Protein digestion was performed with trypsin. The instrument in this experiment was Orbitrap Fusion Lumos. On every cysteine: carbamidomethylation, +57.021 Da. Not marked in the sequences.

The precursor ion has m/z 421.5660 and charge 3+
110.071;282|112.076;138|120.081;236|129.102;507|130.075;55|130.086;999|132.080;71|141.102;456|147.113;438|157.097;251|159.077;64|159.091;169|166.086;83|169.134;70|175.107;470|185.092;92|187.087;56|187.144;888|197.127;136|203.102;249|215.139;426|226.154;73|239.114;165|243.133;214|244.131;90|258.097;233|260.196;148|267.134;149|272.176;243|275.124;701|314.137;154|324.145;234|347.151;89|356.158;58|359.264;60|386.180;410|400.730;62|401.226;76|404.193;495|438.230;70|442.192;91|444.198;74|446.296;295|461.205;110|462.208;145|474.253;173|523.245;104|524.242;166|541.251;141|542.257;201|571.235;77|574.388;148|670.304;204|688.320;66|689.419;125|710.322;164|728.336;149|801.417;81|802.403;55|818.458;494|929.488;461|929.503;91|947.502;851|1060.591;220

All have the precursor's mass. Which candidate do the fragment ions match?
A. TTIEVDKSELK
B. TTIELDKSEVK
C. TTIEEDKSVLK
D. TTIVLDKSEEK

Candidate C. Counting the matched b and y ions gives 7 for A, 7 for B, 11 for C and 5 for D.

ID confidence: very strong
Assignments: 130.086 -> y1-17 | 947.502 -> y8 | 129.102 -> y1-18 | 818.458 -> y7 | 175.107 -> a2 | 929.488 -> y8-18 | 147.113 -> y1 | 215.139 -> y4-17^2 | 446.296 -> y4 | 203.102 -> b2 | 1060.591 -> y9 | 243.133 -> int. IE | 474.253 -> y8^2 | 260.196 -> y2 | 574.388 -> y5 | 689.419 -> y6 | 185.092 -> b2-18 | 244.131 -> int. DK | 444.198 -> b8-17^2 | 400.730 -> y7-18^2 | 359.264 -> y3